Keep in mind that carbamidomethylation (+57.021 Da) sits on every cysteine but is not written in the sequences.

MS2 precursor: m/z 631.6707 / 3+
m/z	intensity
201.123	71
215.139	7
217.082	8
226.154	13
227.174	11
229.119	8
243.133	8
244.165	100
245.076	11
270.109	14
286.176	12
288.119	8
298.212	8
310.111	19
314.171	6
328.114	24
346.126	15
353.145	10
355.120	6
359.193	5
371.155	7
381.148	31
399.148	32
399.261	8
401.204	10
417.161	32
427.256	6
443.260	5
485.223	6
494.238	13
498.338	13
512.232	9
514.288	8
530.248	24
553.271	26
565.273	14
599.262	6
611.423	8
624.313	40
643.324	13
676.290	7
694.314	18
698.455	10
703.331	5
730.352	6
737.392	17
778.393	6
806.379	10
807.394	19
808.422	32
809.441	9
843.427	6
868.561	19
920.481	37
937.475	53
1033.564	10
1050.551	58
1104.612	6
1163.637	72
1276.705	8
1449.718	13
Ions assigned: y2 = 244.165; y3 = 359.193; y5 = 553.271; y6 = 624.313; y7 = 737.392; y8 = 808.422; y9 = 937.475; y10 = 1050.551; y11 = 1163.637; y12 = 1276.705; b2 = 201.123; b7 = 730.352; y2-H2O = 226.154; b6-H2O = 599.262; internal LE-CO = 215.139; internal DT = 217.082; internal IL = 227.174; internal VE = 229.119; internal LE = 243.133; internal ED = 245.076; internal DTA-H2O = 270.109; internal TAI = 286.176; internal DTA = 288.119; internal AIL = 298.212; internal GHD = 310.111; internal LEA = 314.171; internal EDT-H2O = 328.114; internal EDT = 346.126; internal AGHD = 381.148; internal TAIL = 399.261; internal DTAI = 401.204; internal EDTA = 417.161; internal LLEA = 427.256
Putative peptide: TVEDTAILLEAIAGHDPK
Probability correct: 0.99
Formula: C83H137N21O29 | Theoretical neutral mass: 1891.9891 Da | Explained intensity: 69% | Protein match: Glutamyl-tRNA(Gln) amidotransferase subunit A (gatA, B1XJG8) | Location: 215-232 | Precursor neutral mass: 1891.990 Da

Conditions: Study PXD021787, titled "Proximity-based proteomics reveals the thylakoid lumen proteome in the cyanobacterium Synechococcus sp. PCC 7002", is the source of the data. The study covers Synechococcus sp. and Picosynechococcus sp. PCC 7002. Conditions of this sample: strain: PCC 7002; material: cells; medium: A+ medium, 37 °C, continuous light; treatment: biotin-phenol 2.5 mM 30 min then H2O2 10 mM 1 min (APEX2 labelling); extract: streptavidin enrichment of biotinylated proteins, on-bead trypsin digest. Enzymatic digestion was performed using trypsin. Run on Q Exactive HF-X. The software merged each recognised isotope cluster into one peak at charge 1.